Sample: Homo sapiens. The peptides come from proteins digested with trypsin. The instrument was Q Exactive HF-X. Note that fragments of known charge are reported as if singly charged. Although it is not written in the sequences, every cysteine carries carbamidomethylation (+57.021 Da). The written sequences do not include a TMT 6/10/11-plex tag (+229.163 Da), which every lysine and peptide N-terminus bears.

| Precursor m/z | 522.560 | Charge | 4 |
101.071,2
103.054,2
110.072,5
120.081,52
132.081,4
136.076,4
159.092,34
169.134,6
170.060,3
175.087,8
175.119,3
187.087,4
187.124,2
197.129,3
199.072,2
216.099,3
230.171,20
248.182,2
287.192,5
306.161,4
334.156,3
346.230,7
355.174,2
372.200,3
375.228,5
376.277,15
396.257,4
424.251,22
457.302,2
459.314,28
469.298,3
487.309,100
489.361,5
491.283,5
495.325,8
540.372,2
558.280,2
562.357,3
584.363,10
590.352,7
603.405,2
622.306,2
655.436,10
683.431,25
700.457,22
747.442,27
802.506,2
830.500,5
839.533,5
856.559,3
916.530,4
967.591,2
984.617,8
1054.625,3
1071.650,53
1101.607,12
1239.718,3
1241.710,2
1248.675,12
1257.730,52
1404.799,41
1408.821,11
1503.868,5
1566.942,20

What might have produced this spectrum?
GSIPVFWSQRPNLK
P(correct): 99%
Lower-ranked matches: none

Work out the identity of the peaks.
487.309  b3+
1071.650  y7+
1257.730  y8+
120.081  imm F
1404.799  y9+
159.092  imm W
459.314  a3+
683.431  b5+
700.457  y4+
230.171  tag ion
376.277  y1+
655.436  a5+
584.363  b4+
984.617  y6+
346.230  a2+
169.134  internal PV-CO
839.533  y5-NH3+
287.192  b1+
830.500  b6+
489.361  y2+
1503.868  y10+
306.161  internal FW-CO
216.099  internal SQ
469.298  b3-H2O+
334.156  internal FW
856.559  y5+
372.200  internal SQR
1239.718  y8-H2O+
1054.625  y7-NH3+
197.129  internal PV
603.405  y3+
802.506  a6+
558.280  internal WSQR
967.591  y6-NH3+
101.071  imm Q

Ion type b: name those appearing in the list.
b1, b3, b4, b5 and b6.

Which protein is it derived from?
Phosphatidylinositol-3-phosphatase SAC1 (SACM1L, Q9NTJ5), residues 258 to 271.

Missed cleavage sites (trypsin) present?
Count: 0.